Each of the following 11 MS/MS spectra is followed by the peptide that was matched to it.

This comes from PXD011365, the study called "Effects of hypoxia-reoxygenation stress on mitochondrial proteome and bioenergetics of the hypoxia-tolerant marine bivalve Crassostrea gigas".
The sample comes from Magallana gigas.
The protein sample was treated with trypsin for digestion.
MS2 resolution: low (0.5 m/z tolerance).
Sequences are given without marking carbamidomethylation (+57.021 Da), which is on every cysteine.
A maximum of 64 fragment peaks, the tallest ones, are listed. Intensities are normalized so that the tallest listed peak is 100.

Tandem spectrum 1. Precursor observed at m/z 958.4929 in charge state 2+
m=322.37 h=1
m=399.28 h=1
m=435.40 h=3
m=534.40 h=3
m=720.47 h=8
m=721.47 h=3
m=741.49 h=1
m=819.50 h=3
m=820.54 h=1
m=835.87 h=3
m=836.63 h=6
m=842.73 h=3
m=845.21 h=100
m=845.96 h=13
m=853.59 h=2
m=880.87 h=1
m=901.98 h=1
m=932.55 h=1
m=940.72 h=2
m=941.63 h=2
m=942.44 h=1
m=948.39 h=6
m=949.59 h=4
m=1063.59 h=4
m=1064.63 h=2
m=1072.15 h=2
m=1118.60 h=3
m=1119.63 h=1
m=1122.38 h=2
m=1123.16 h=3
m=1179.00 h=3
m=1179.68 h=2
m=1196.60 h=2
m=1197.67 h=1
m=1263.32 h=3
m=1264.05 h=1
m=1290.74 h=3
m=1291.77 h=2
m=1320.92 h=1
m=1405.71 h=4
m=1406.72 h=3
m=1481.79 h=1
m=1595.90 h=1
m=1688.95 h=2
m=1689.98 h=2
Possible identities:
1. NLPSVDNLDEVGEVIFR - firm, 99%
Intensity explained: 67% | Protein: Constitutive coactivator of PPAR-gamma-like protein 1-like protein (CGI_10003331, K1PD57) | Protein's organism: Magallana gigas
Identified fragments:
435.40  y3
534.40  y4
720.47  y6
819.50  y7
1063.59  y9
1290.74  y11
1405.71  y12
845.21  y15²⁺
1196.60  b11
1481.79  b14
835.87  y15-H2O²⁺
721.47  y6 isotope
820.54  y7 isotope
1064.63  y9 isotope
1197.67  b11 isotope
1291.77  y11 isotope
1406.72  y12 isotope

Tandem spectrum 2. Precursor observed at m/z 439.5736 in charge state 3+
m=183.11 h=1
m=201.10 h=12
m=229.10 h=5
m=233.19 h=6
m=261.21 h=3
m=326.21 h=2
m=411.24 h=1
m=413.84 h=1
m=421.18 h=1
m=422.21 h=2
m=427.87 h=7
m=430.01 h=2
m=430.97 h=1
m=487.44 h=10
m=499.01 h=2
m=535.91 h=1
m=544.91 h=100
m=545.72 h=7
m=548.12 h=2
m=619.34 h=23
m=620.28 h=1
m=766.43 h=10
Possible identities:
1. DLDDLLLTDRK - good, 90%
Intensity explained: 65%
Identified fragments:
430.01  y7²⁺
487.44  y8²⁺
544.91  y9²⁺
229.10  b2
499.01  b9-H2O²⁺
201.10  a2

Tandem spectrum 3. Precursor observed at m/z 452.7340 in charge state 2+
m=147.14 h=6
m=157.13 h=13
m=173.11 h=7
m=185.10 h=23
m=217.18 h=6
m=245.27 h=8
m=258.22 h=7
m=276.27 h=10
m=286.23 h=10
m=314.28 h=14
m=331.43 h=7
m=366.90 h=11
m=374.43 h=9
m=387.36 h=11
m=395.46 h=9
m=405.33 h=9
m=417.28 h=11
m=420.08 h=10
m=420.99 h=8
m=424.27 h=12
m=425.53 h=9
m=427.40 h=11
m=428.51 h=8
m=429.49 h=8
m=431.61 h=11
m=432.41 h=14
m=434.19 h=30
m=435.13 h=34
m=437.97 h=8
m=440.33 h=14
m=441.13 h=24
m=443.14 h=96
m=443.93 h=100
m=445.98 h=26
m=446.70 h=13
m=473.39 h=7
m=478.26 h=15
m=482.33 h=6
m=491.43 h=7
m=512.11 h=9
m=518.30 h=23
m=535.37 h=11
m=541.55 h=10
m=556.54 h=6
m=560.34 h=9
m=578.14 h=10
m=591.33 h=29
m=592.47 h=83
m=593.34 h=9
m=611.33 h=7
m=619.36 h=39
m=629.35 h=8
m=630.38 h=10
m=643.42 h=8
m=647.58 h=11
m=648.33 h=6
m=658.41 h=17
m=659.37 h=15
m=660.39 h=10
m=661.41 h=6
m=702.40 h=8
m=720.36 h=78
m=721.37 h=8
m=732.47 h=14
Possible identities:
1. ALEISDEK - firm, 99%
Intensity explained: 33%
Identified fragments:
147.14  y1
276.27  y2
478.26  y4
591.33  y5
720.36  y6
417.28  y7²⁺
185.10  b2
314.28  b3
427.40  b4
629.35  b6
258.22  y2-H2O
702.40  y6-H2O
611.33  b6-H2O
157.13  a2
286.23  a3
443.93  parent-H2O²⁺
721.37  y6 isotope

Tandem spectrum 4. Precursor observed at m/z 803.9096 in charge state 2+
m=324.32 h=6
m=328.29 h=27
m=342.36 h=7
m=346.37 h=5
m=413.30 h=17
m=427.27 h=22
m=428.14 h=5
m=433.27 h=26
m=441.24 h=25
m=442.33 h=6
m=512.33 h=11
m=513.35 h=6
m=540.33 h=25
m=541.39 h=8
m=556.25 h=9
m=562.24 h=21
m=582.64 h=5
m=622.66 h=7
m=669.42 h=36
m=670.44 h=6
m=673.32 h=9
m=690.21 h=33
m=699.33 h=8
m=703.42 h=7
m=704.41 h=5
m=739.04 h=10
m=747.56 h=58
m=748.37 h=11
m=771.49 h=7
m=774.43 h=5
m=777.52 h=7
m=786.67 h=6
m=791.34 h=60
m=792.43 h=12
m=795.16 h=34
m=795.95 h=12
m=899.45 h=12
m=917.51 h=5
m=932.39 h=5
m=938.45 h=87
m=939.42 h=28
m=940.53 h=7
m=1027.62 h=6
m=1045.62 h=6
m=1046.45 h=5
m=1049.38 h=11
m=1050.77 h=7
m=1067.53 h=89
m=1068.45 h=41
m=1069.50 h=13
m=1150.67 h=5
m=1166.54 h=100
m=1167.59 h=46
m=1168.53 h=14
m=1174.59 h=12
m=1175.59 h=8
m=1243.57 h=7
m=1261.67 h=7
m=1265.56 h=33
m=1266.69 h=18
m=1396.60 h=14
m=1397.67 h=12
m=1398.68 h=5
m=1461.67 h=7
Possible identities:
1. LPMVVEFTQESAQK - firm, 99%
Intensity explained: 82%
Identified fragments:
346.37  y3
433.27  y4
562.24  y5
690.21  y6
791.34  y7
938.45  y8
1067.53  y9
1166.54  y10
1265.56  y11
1396.60  y12
699.33  y12²⁺
747.56  y13²⁺
342.36  b3
441.24  b4
540.33  b5
669.42  b6
917.51  b8
1045.62  b9
1174.59  b10
1261.67  b11
673.32  y6-NH3
774.43  y7-NH3
1049.38  y9-H2O
899.45  b8-H2O
1027.62  b9-H2O
1243.57  b11-H2O
413.30  a4
512.33  a5
795.16  parent-H2O²⁺
442.33  b4 isotope
541.39  b5 isotope
670.44  b6 isotope
792.43  y7 isotope
939.42  y8 isotope
1046.45  b9 isotope
1068.45  y9 isotope
1167.59  y10 isotope
1175.59  b10 isotope
1266.69  y11 isotope
1397.67  y12 isotope

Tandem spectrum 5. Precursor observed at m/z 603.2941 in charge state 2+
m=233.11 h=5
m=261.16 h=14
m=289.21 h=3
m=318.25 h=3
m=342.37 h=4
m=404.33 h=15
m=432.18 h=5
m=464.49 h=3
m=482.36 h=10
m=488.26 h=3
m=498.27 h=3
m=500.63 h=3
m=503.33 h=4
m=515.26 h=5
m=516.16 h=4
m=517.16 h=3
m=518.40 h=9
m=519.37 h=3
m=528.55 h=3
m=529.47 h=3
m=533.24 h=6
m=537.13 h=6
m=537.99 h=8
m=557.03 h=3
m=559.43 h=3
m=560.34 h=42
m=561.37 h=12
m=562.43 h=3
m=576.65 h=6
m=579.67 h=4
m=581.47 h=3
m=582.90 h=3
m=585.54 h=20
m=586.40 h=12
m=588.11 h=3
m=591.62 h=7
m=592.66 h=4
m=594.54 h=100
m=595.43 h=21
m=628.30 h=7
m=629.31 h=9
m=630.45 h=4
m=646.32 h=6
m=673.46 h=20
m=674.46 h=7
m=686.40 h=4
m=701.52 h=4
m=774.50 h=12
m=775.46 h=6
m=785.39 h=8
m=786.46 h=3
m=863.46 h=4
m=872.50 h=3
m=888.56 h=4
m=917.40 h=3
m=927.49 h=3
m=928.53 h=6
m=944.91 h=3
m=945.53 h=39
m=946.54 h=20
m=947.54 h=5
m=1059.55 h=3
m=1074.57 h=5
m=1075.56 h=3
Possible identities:
1. MEGNTLGVDAAK - firm, 99%
Intensity explained: 69%
Identified fragments:
289.21  y3
404.33  y4
503.33  y5
560.34  y6
673.46  y7
774.50  y8
888.56  y9
945.53  y10
1074.57  y11
261.16  b2
318.25  b3
432.18  b4
533.24  b5
646.32  b6
917.40  b9
1059.55  b11
927.49  y10-H2O
928.53  y10-NH3
515.26  b5-H2O
628.30  b6-H2O
629.31  b6-NH3
686.40  b7-NH3
785.39  b8-NH3
233.11  a2
594.54  parent-H2O²⁺
561.37  y6 isotope
630.45  b6-NH3 isotope
674.46  y7 isotope
775.46  y8 isotope
786.46  b8-NH3 isotope
946.54  y10 isotope
1075.56  y11 isotope

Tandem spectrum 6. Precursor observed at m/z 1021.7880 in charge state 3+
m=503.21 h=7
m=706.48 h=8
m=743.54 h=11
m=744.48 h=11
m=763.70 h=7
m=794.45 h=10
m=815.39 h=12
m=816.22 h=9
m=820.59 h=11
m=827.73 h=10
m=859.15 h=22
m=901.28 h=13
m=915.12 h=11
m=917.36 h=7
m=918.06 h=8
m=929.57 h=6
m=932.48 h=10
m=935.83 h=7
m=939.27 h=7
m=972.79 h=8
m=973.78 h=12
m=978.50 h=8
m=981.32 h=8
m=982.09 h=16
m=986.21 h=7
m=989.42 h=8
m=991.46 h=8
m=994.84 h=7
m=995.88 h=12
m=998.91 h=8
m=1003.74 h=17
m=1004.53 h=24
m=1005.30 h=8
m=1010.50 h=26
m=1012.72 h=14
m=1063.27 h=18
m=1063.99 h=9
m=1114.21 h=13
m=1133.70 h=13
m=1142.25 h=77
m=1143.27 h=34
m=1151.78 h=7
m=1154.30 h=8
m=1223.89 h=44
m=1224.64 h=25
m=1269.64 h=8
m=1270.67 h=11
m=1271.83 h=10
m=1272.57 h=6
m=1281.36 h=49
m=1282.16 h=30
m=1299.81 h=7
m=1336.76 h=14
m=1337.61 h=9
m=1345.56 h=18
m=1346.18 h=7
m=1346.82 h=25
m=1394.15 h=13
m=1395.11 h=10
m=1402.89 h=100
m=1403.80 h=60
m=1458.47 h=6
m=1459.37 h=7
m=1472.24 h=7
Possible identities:
1. MQNEDYGTYQCFATNDFGTTLSKPFK - firm, 99%
Intensity explained: 34% | Protein: Contactin-5 (CGI_10015922, K1PXT3) | Protein's organism: Magallana gigas
Identified fragments:
820.59  y7
978.50  y9
763.70  y14²⁺
917.36  y16²⁺
981.32  y17²⁺
1142.25  y20²⁺
1223.89  y21²⁺
1281.36  y22²⁺
1345.56  y23²⁺
1402.89  y24²⁺
503.21  b4
939.27  b8
1459.37  b25²⁺

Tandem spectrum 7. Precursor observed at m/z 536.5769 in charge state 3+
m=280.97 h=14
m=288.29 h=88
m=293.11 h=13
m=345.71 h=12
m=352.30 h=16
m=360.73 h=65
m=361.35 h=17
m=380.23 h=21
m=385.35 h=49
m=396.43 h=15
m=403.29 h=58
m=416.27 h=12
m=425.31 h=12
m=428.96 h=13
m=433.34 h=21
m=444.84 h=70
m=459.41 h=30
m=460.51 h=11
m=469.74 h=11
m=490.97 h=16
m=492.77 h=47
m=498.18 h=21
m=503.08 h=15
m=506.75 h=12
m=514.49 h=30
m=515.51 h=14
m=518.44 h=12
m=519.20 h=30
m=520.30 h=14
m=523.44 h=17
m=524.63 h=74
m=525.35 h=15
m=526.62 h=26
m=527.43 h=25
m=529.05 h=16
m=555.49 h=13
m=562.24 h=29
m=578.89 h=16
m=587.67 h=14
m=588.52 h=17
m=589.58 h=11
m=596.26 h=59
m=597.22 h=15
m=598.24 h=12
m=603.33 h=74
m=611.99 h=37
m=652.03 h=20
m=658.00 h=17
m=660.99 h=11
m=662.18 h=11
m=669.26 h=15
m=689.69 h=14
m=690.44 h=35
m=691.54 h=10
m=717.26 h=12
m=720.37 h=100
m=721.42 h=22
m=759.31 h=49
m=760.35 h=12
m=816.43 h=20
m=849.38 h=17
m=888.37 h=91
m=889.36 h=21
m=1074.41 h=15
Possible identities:
1. HLSEEYEWMDLR - firm, 99%
Intensity explained: 48%
Identified fragments:
288.29  y2
403.29  y3
720.37  y5
360.73  y5²⁺
849.38  y6
425.31  y6²⁺
506.75  y7²⁺
596.26  b5
759.31  b6
380.23  b6²⁺
888.37  b7
444.84  b7²⁺
1074.41  b8
603.33  b9²⁺
660.99  b10²⁺
717.26  b11²⁺
597.22  b5 isotope
721.42  y5 isotope
760.35  b6 isotope
889.36  b7 isotope

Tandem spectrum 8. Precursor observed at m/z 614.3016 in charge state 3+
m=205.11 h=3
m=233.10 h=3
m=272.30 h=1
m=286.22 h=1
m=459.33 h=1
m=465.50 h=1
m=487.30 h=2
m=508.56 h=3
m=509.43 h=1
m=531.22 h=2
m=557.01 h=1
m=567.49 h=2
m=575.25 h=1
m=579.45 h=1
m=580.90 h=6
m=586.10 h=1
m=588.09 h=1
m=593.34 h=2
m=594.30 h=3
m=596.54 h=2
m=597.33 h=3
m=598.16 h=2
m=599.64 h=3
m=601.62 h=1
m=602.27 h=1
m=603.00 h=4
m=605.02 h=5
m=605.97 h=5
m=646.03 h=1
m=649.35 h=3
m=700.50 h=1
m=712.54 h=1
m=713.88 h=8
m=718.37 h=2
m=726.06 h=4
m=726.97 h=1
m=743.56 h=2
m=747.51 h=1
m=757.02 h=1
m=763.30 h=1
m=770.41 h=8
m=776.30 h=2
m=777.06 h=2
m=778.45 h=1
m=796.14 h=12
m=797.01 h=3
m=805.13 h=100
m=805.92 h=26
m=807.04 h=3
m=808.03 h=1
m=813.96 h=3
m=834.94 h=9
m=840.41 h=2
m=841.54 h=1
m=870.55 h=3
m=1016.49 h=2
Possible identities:
1. TMGTCFVDINKQDLAK - good, 90%
Intensity explained: 48%
Identified fragments:
726.06  y12²⁺
805.13  y14²⁺
870.55  y15²⁺
580.90  y15³⁺
233.10  b2
796.14  y14-H2O²⁺
205.11  a2

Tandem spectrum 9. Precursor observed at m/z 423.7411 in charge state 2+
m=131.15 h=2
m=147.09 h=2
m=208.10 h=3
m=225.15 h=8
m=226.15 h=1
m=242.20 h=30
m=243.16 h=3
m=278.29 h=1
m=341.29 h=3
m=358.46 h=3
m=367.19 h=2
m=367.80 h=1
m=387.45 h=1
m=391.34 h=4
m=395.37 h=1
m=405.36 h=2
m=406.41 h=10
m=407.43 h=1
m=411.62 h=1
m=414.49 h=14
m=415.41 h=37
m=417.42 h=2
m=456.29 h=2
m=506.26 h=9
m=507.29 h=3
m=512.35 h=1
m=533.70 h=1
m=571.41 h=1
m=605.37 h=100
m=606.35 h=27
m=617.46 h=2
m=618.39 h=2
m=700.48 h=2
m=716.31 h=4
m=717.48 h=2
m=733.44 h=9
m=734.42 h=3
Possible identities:
1. LQVDLMK - firm, 99%
Intensity explained: 72%
Identified fragments:
391.34  y3
506.26  y4
605.37  y5
733.44  y6
242.20  b2
341.29  b3
456.29  b4
716.31  y6-NH3
225.15  b2-NH3
414.49  parent-H2O²⁺
507.29  y4 isotope
606.35  y5 isotope
717.48  y6-NH3 isotope
734.42  y6 isotope

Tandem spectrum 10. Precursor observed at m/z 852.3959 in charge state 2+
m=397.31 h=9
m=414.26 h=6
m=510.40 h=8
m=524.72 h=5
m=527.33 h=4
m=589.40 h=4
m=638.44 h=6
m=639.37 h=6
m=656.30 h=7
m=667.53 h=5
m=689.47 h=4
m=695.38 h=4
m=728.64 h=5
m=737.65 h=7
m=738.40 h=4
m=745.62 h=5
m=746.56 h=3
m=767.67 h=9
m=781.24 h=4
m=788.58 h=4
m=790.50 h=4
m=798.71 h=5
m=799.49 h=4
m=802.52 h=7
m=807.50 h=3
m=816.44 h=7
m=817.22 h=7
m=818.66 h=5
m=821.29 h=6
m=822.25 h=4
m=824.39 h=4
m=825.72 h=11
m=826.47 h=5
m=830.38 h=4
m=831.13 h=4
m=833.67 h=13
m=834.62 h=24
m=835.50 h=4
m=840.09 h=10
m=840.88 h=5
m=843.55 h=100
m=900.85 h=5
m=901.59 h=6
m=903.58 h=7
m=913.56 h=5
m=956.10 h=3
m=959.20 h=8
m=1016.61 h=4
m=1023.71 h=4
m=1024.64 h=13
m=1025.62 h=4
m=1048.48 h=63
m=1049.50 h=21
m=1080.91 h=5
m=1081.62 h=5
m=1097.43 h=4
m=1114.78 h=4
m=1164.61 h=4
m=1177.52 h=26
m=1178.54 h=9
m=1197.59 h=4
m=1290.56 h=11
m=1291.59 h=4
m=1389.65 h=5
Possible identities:
1. QWVIEPCQVEMER - firm, 99%
Intensity explained: 53%
Identified fragments:
1048.48  y8
1177.52  y9
1290.56  y10
1389.65  y11
414.26  b3
527.33  b4
656.30  b5
913.56  b7
397.31  b3-NH3
510.40  b4-NH3
638.44  b5-H2O
1024.64  b8-NH3
843.55  parent-H2O²⁺
1025.62  b8-NH3 isotope
1049.50  y8 isotope
1178.54  y9 isotope
1291.59  y10 isotope

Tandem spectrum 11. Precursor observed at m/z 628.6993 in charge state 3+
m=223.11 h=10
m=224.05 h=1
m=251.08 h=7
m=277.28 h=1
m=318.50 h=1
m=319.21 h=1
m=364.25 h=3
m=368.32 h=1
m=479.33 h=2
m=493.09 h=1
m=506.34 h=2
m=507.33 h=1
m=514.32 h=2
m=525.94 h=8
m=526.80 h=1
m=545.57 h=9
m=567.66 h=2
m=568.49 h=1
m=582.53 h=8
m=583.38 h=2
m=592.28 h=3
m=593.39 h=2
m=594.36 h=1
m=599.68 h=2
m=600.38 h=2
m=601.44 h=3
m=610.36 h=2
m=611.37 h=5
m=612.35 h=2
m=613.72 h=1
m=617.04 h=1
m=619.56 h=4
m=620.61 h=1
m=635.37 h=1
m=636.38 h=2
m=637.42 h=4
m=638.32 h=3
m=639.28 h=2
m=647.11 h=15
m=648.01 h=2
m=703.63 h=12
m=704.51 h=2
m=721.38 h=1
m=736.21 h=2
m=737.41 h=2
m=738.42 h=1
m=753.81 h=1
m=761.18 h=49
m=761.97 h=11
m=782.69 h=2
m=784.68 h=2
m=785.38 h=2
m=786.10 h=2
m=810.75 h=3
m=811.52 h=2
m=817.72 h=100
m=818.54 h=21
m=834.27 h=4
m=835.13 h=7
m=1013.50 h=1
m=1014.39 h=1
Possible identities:
1. SYIDLEIPDRLVPLIK - good, 90%
Intensity explained: 65%
Identified fragments:
525.94  y9²⁺
582.53  y10²⁺
647.11  y11²⁺
703.63  y12²⁺
761.18  y13²⁺
817.72  y14²⁺
545.57  y14³⁺
251.08  b2
364.25  b3
592.28  b5
834.27  b7
223.11  a2